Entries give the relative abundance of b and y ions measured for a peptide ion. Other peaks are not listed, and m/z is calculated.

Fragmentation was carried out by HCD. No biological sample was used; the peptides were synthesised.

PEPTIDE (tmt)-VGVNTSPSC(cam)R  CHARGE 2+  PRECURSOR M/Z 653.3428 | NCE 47
175.119	93	y1
329.239	63	b1
335.150	18	y2
386.260	100	b2
422.182	6	y3
485.328	66	b3
519.234	51	y4
599.371	70	b4
606.266	22	y5
700.419	34	b5
707.314	13	y6
787.451	20	b6
821.357	10	y7
920.425	5	y8
977.447	22	y9

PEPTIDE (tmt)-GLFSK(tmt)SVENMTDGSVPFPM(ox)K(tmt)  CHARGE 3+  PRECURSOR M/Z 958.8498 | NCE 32
287.192	3	b1
310.686	37	y3²⁺
376.276	32	y1
384.220	6	y4²⁺
400.276	9	b2
432.746	18	y5²⁺
482.280	6	y6²⁺
496.321	8	b5²⁺
523.311	3	y2
539.837	9	b6²⁺
547.344	6	b3
589.371	17	b7²⁺
620.364	62	y3
653.892	34	b8²⁺
710.914	34	b9²⁺
767.432	8	y4
776.434	25	b10²⁺
826.958	18	b11²⁺
864.485	98	y5
884.471	95	b12²⁺
912.982	26	b13²⁺
956.498	100	b14²⁺
1006.032	80	b15²⁺
1054.559	3	b16²⁺
1107.607	14	y8
1128.093	5	b17²⁺
1323.682	5	y10

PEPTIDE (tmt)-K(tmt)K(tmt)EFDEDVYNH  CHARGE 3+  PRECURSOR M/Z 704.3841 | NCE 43
156.077	100	y1
217.095	1	y3²⁺
270.120	13	y2
433.183	2	y3
472.847	2	b2²⁺
537.368	8	b3²⁺
587.428	9	b1
610.902	1	b4²⁺
668.416	25	b5²⁺
732.937	3	b6²⁺
790.450	63	b7²⁺
839.985	2	b8²⁺

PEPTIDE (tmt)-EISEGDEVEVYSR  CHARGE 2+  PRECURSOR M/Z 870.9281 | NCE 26
175.119	28	y1
262.151	11	y2
359.213	74	b1
425.214	15	y3
472.297	57	b2
524.283	60	y4
559.329	20	b3
653.325	10	y5
688.371	46	b4
745.393	5	b5
752.394	30	y6
860.420	100	b6
881.436	86	y7
989.462	44	b7
996.463	7	y8
1053.485	44	y9
1088.531	21	b8
1182.527	14	y10
1217.573	64	b9
1269.559	58	y11
1316.642	31	b10
1382.643	49	y12
1479.705	10	b11
1566.737	13	b12

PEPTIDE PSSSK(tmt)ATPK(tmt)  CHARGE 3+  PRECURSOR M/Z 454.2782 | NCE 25
185.092	11	b2
237.168	4	y2²⁺
272.124	2	b3
287.692	1	y3²⁺
358.711	22	b5²⁺
359.156	1	b4
376.276	7	y1
394.229	15	b6²⁺
444.753	39	b7²⁺
473.328	100	y2
501.839	4	y5²⁺
545.355	7	y6²⁺
574.376	10	y3
588.871	30	y7²⁺
632.387	32	y8²⁺
645.413	10	y4

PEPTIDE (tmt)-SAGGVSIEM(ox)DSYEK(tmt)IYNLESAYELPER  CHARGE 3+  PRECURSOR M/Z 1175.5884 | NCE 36
175.119	71	y1
317.202	47	b1
388.239	35	b2
401.214	71	y3
445.261	24	b3
502.282	41	b4
514.298	100	y4
601.351	65	b5
643.341	18	y5
688.383	59	b6
801.467	47	b7
806.404	18	y6
877.441	18	y7
930.509	47	b8
964.473	53	y8
964.987	12	b14²⁺
977.528	29	y14²⁺
1021.529	12	b15²⁺
1042.049	12	y15²⁺
1077.545	6	b9
1093.516	29	y9
1123.581	12	y16²⁺
1160.083	6	b17²⁺
1167.097	53	y17²⁺
1192.572	12	b10
1206.600	24	y10
1216.625	12	b18²⁺
1281.146	6	b19²⁺
1320.643	35	y11
1483.706	41	y12
1596.790	18	y13

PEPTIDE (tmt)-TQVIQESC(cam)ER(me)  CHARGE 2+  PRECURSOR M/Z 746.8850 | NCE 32
189.135	100	y1
318.177	6	y2
331.218	61	b1
459.276	64	b2
478.208	4	y3
558.345	77	b3
565.240	51	y4
671.429	72	b4
694.282	19	y5
799.488	38	b5
822.341	33	y6
928.530	46	b6
935.425	54	y7
1015.562	18	b7
1034.494	33	y8
1162.552	36	y9
1175.593	10	b8
1304.635	35	b9

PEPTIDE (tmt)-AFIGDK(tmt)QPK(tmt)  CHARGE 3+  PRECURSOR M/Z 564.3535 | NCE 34
301.207	14	b1
376.276	11	y1
448.276	13	b2
473.328	36	y2
479.826	100	y4²⁺
537.340	3	y5²⁺
545.837	9	b6²⁺
561.360	10	b3
565.850	21	y6²⁺
601.387	4	y3
609.866	27	b7²⁺
618.381	2	b4
622.392	13	y7²⁺
695.927	20	y8²⁺
733.408	34	b5

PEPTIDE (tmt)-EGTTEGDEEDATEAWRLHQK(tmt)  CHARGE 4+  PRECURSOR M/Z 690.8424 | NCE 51
321.200	11	y3²⁺
359.213	74	b1
376.276	63	y1
416.234	67	b2
504.334	56	y2
517.282	100	b3
548.833	9	y6²⁺
584.351	20	y7²⁺
618.330	70	b4
641.393	30	y3
648.872	10	y8²⁺
699.396	8	y9²⁺
734.915	5	y10²⁺
747.372	30	b5
754.477	14	y4
792.428	6	y11²⁺
804.394	17	b6
919.421	55	b7
921.471	5	y13²⁺
1048.463	7	b8

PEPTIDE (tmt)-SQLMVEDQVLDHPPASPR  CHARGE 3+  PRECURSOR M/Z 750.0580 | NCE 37
175.119	6	y1
264.150	8	y5²⁺
272.172	7	y2
312.677	24	y6²⁺
317.202	5	b1
359.204	5	y3
381.206	7	y7²⁺
430.241	3	y4
438.720	2	y8²⁺
445.261	14	b2
495.262	2	y9²⁺
527.294	32	y5
558.345	32	b3
608.825	2	y11²⁺
624.346	100	y6
689.385	49	b4
761.405	41	y7
788.454	30	b5
812.914	3	b12²⁺
876.432	10	y8
917.496	14	b6
989.516	12	y9
1032.523	23	b7
1088.585	4	y10
1160.582	13	b8
1259.650	5	b9
1372.734	1	b10
1487.761	6	b11

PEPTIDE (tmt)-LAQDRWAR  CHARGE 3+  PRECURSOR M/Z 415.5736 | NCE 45
175.119	100	y1
246.156	25	y2
294.672	9	y4²⁺
343.254	53	b1
407.243	7	b5²⁺
414.291	25	b2
432.235	25	y3
451.733	4	y7²⁺
542.350	5	b3
657.377	8	b4

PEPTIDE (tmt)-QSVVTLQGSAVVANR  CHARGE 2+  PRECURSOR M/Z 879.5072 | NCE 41
175.119	59	y1
289.162	9	y2
358.229	79	b1
360.199	16	y3
387.217	7	y8²⁺
445.261	100	b2
459.267	15	y4
544.329	70	b3
558.336	7	y5
629.373	11	y6
643.398	62	b4
716.405	8	y7
744.445	53	b5
773.426	19	y8
857.529	20	b6
901.485	13	y9
985.588	8	b7
1014.569	14	y10
1042.609	4	b8
1115.617	21	y11
1129.641	5	b9
1200.679	4	b10
1214.685	16	y12
1299.747	1	b11
1313.754	7	y13
1400.786	14	y14

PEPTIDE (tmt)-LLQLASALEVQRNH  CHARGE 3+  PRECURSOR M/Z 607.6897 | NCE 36
156.077	15	y1
270.120	4	y2
277.643	2	y4²⁺
327.178	7	y5²⁺
343.254	11	b1
391.699	6	y6²⁺
426.221	8	y3
448.241	10	y7²⁺
456.338	26	b2
483.759	5	y8²⁺
527.275	5	y9²⁺
554.279	25	y4
562.794	2	y10²⁺
584.397	100	b3
653.348	35	y5
697.481	49	b4
768.518	22	b5
776.475	5	b12²⁺
782.390	50	y6
833.496	9	b13²⁺
855.550	16	b6
895.474	25	y7
926.587	19	b7
966.512	12	y8
1039.671	3	b8
1053.544	20	y9
1124.581	7	y10
1168.714	3	b9
1237.665	1	y11